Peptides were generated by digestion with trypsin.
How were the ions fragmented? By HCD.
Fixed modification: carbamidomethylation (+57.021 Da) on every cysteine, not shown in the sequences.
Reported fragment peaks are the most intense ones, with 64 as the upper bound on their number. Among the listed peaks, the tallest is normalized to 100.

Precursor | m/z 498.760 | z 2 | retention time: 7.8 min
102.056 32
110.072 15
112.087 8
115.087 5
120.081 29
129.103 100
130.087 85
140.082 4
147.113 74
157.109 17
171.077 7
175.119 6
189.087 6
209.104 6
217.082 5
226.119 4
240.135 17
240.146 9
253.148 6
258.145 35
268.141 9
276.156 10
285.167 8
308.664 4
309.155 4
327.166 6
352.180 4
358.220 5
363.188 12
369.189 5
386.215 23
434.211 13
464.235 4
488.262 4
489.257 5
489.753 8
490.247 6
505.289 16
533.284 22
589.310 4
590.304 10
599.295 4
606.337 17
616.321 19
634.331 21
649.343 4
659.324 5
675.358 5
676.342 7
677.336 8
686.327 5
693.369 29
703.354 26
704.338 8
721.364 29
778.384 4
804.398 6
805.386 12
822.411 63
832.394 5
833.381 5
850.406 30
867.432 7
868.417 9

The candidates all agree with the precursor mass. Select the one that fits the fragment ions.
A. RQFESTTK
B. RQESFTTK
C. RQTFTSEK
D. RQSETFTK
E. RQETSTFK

Chosen: C (RQTFTSEK). b and y ions matched: 3 for A, 3 for B, 10 for C, 3 for D and 3 for E.

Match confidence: 99%
What each peak is:
* 147.113 = y_1
* 276.156 = y_2
* 363.188 = y_3
* 464.235 = y_4
* 285.167 = b_2
* 386.215 = b_3
* 533.284 = b_4
* 634.331 = b_5
* 721.364 = b_6
* 850.406 = b_7
* 129.103 = y_1-18
* 130.087 = y_1-17
* 258.145 = y_2-18
* 268.141 = b_2-17
* 369.189 = b_3-17
* 616.321 = b_5-18
* 308.664 = b_5-18(2+)
* 309.155 = b_5-17(2+)
* 703.354 = b_6-18
* 704.338 = b_6-17
* 352.180 = b_6-18(2+)
* 832.394 = b_7-18
* 833.381 = b_7-17
* 358.220 = a_3
* 505.289 = a_4
* 606.337 = a_5
* 693.369 = a_6
* 822.411 = a_7
* 489.753 = precursor-18(2+)
* 490.247 = precursor-17(2+)
* 171.077 = internal TS-18
* 189.087 = internal TS
* 217.082 = internal SE
* 102.056 = E immonium
* 112.087 = R-17 immonium
* 120.081 = F immonium